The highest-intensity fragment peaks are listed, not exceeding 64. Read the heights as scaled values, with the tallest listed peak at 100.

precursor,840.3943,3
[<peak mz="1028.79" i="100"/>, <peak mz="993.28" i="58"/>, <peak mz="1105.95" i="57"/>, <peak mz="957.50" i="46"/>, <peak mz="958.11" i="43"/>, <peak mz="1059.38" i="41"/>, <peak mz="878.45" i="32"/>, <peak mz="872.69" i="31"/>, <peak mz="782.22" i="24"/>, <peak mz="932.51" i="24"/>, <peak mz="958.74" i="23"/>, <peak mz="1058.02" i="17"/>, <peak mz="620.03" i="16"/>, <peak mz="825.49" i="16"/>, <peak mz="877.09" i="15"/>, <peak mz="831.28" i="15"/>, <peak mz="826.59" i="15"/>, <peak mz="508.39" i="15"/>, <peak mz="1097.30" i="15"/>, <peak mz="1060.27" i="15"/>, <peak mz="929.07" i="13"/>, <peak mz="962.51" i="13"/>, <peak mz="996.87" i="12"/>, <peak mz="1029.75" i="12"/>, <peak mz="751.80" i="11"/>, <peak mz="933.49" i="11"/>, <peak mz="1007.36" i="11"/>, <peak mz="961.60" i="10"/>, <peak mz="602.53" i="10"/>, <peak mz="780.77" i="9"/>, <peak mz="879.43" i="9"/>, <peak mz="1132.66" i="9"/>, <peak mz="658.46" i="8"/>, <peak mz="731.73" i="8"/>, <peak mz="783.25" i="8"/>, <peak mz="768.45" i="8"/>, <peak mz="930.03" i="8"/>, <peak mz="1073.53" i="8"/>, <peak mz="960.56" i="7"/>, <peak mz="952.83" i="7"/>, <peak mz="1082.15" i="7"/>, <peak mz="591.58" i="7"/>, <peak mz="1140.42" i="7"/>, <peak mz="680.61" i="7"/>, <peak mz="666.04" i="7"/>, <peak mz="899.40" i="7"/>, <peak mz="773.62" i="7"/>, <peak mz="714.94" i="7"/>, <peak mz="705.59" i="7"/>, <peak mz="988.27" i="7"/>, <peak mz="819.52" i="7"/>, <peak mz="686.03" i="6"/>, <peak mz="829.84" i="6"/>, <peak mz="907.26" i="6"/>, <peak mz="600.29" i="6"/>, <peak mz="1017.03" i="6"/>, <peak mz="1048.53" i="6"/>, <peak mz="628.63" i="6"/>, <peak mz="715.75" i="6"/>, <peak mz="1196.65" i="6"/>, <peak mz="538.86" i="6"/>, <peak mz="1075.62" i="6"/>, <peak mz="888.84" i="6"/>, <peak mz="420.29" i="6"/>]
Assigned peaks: 508.39 -> b7-H3PO4, 600.29 -> y6, 666.04 -> b18-H3PO4++, 714.94 -> b18++, 872.69 -> y20++, 929.07 -> y21++, 932.51 -> b10, 933.49 -> b10 isotope, 957.50 -> y22++, 993.28 -> y23++, 1028.79 -> y24++, 1073.53 -> y11-H2O, 1105.95 -> y26++
Putative peptide: AAS[+79.9663]PGAAGLRPGGGGGGGGGM[+15.9949]DDVLGAIK
Match confidence: 0.98
Modified residues: phosphorylation on S3 and oxidation on M21 | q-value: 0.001 | Residues the ladder does not order: A1-S3, P4-G5, P11-G18, G19-D23, V24-K29

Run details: Sample conditions: organism: Chlamydomonas reinhardtii; material: cells; genotype: wild type; medium: photoautotrophic, nitrogen-deficient, air with 5% CO2. Proteolysis was carried out with trypsin. Acquired on LTQ Orbitrap. Expect fragment mass errors of up to 0.5 m/z.